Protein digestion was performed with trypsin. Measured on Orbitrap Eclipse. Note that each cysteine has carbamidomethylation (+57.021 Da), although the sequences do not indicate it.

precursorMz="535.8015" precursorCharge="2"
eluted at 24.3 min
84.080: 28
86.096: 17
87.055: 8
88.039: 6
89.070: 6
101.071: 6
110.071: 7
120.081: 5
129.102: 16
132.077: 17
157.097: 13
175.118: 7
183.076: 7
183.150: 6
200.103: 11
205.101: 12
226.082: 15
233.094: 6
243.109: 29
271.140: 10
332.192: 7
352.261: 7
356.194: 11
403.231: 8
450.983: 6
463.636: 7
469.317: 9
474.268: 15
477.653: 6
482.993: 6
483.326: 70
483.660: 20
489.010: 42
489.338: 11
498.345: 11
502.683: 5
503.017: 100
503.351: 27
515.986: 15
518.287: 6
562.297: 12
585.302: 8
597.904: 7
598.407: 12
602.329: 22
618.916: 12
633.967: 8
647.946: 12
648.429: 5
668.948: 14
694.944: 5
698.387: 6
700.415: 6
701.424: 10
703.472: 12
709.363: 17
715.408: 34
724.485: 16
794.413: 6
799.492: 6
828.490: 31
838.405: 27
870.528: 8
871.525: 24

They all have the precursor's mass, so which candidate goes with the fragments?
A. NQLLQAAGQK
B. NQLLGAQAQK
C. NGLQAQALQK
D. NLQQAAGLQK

The answer is A, NQLLQAAGQK. The number of matched b and y ions is 8 for A, 6 for B, 0 for C and 2 for D.

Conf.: 0.99
Annotated peaks: 84.080 [immonium K-NH3] | 86.096 [immonium L/I] | 87.055 [a1] | 101.071 [immonium Q] | 129.102 [y1-H2O] | 200.103 [internal AAG] | 226.082 [b2-NH3] | 243.109 [b2] | 271.140 [internal QAA] | 332.192 [y3] | 356.194 [b3] | 403.231 [y4] | 474.268 [y5] | 585.302 [y6-NH3] | 602.329 [y6] | 698.387 [y7-NH3] | 715.408 [y7] | 828.490 [y8]